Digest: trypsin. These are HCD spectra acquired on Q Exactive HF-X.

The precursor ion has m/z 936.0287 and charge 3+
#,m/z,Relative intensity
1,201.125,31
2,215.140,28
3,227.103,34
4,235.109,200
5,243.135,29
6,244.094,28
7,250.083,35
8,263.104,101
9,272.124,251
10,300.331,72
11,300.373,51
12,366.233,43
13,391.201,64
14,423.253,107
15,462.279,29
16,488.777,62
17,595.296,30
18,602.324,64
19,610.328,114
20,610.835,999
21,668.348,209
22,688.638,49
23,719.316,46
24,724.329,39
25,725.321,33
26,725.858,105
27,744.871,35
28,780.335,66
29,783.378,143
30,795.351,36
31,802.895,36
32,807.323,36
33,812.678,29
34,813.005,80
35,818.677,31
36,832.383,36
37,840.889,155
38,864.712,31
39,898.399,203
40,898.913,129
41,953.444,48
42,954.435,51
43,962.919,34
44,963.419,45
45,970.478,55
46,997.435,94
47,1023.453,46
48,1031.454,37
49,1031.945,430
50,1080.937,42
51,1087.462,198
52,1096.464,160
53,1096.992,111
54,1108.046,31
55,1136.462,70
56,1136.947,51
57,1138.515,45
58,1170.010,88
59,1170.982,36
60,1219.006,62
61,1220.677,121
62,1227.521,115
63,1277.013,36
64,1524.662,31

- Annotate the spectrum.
  366.23 (y6²⁺), 423.25 (y7²⁺), 488.78 (y8²⁺), 1220.68 (y10), 610.84 (y10²⁺), 668.35 (y11²⁺), 725.86 (y12²⁺), 783.38 (y13²⁺), 840.89 (y14²⁺), 898.40 (y15²⁺), 962.92 (y16²⁺), 272.12 (b3), 602.32 (y10-NH3²⁺), 832.38 (y14-NH3²⁺), 997.44 (y17-H3PO4²⁺), 1080.94 (y18-H3PO4²⁺), 1219.01 (y20-H3PO4²⁺), 201.13 (int. SL), 235.11 (int. DF-CO), 263.10 (int. DF), 963.42 (y16²⁺+i)

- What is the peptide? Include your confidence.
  {"GVDFES[+79.9663]S[+79.9663]EDDDDDPFMNTSSLR[+6.0201]R[+6.0201]": "secure"}

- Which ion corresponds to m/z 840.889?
  The peak at m/z 840.889 comes from y14²⁺, that is, the last 14 residues (DDDDPFMNTSSLRR), charge 2+.